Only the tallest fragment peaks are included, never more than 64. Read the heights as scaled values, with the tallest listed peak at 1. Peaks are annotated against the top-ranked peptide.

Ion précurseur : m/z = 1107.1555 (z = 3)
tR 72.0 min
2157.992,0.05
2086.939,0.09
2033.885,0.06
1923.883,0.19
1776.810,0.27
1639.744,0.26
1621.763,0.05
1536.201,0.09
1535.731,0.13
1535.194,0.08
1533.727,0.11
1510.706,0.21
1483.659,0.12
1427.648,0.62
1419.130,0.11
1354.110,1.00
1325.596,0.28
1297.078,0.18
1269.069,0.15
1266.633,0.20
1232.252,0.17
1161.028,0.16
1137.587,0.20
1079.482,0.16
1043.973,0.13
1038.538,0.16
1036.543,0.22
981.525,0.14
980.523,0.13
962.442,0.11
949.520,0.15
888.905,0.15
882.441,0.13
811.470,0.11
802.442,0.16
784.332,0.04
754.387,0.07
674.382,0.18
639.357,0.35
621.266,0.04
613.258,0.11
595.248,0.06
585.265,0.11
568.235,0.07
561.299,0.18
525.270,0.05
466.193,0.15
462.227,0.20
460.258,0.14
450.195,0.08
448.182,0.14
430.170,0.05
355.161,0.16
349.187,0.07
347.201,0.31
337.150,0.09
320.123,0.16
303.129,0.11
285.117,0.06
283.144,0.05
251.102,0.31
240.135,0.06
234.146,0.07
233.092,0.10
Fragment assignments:
233.09: b2-H2O
251.10: b2
303.13: SSQ internal
320.12: b3-H2O
347.20: y3
448.18: b4-H2O
462.23: y4
466.19: b4
561.30: y5
585.27: a5
595.25: b5-H2O
613.26: b5
674.38: y6
784.33: b8
802.44: y7
888.91: y15++
949.52: y8
962.44: y16++
1036.54: y9
1043.97: y17++
1079.48: y18++
1137.59: y10
1161.03: y19++
1266.63: y11
1297.08: y22++
1325.60: y23++
1354.11: y24++
1419.13: y25-NH3++
1427.65: y25++
1510.71: y13
1535.19: y27++
1621.76: y14-H2O
1639.74: y14
1776.81: y15
1923.88: y16
2086.94: y17
2157.99: y18
Peptide candidates:
1) YSSQFGGGSQYAYFHEEDETSFQLVDTAR [very high]
Modified residues: none
Cleavages seen: 22 of 28
From protein: Eukaryotic translation initiation factor 3 subunit D (Eif3d, O70194)
Residues: 59-87
Precursor neutral mass: 3318.445 Da
Order not fixed by the main ion series: Y1-S2, S3-Q4, S9-Q10, E17-D18, T27-R29

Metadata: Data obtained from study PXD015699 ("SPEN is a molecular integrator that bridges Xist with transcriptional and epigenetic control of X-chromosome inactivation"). The biological material was derived from Mus musculus. Recorded for this sample: material: nuclear extract; extract: GFP-trap immunoprecipitate. The digest was prepared with trypsin. Instrument and fragmentation method: Q Exactive HF-X, HCD.